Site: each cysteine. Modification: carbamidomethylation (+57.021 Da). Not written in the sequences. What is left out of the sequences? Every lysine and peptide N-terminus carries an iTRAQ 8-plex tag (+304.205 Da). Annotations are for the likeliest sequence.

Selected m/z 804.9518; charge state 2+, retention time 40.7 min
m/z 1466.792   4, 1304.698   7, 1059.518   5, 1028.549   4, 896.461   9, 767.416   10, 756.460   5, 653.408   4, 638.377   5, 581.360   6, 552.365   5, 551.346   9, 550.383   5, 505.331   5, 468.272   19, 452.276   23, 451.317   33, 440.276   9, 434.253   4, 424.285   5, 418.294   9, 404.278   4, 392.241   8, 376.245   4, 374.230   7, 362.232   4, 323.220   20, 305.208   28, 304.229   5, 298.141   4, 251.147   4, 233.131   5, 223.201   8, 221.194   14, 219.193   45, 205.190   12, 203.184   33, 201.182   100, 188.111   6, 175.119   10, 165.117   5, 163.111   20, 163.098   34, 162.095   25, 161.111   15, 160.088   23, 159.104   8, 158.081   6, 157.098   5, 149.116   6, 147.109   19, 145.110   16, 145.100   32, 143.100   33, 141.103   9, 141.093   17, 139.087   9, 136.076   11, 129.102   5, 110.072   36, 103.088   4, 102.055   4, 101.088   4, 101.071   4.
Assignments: 451.32 is y1 +K; 550.38 is y2 +V; 1028.55 is y6; 468.27 is b1 +Y; 581.36 is b2 +L; 638.38 is b3 +G; 767.42 is b4 +E; 896.46 is b5 +E; 1059.52 is b6 +Y; 440.28 is a1; 102.06 is E immonium; 136.08 is Y immonium; 305.21 is intact tag
Sequence: YLGEEYVK
Estimated confidence: 0.90
Modifications: only the fixed ones | Formula: C61[13C]14H117N15[15N]2O21 | Monoisotopic mass: 1607.9020 Da | Precursor mass error: -8.1 ppm | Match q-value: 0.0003 | Protein: Serotransferrin (TF, P02787) | Organism: Homo sapiens | Residues whose order the peaks leave open: none

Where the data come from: The sample material stems from Homo sapiens. Recorded for this sample: material: uterosacral ligament connective tissue. Protease for the digest: trypsin. Measured on Q Exactive.